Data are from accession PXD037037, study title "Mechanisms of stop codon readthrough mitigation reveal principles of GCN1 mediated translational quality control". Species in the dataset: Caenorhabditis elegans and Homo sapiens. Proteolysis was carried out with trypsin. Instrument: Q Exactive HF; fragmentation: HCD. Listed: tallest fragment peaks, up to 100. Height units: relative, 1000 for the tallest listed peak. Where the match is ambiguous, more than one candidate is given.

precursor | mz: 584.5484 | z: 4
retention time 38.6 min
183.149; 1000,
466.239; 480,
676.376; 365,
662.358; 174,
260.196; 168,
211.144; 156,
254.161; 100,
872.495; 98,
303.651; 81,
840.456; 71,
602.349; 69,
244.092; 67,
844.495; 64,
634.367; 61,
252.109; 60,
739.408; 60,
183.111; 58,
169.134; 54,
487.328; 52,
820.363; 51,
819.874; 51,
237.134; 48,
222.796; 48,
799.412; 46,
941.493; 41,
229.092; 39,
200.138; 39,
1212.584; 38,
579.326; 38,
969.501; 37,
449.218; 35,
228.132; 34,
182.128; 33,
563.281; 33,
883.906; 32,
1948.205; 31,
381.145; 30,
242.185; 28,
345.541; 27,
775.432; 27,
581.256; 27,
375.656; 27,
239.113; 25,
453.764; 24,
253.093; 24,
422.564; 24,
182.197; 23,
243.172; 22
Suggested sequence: PIPRPDPVHNNEETHDQVLK
Confidence: 99%
Modifications: none
Theoretical neutral mass: 2334.1717 Da
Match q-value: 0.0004
Protein: Large ribosomal subunit protein mL42 (MRPL42, Q9Y6G3)
Protein's organism: Homo sapiens
Observed mass: 2334.164 Da
Order taken from the database: P1-I2, P3-D6, P7-V8, H9-N10, N11-E12, Q17-V18, L19-K20
Labelled peaks:
ion	m/z
a2	183.149
int(QV-CO)	200.138
b2	211.144
int(QV)	228.132
int(NN)	229.092
int(VH)	237.134
int(TH)	239.113
y2-H2O	242.185
y2-NH3	243.172
int(NE)	244.092
int(HN)	252.109
int(HD)	253.093
int(PR)	254.161
y2	260.196
int(PRPD)	466.239
y4	487.328
y5	602.349
int(PRPDPV)	662.358
b6	676.376
y6	739.408
y7	840.456
b8	872.495
y8	969.501
y10	1212.584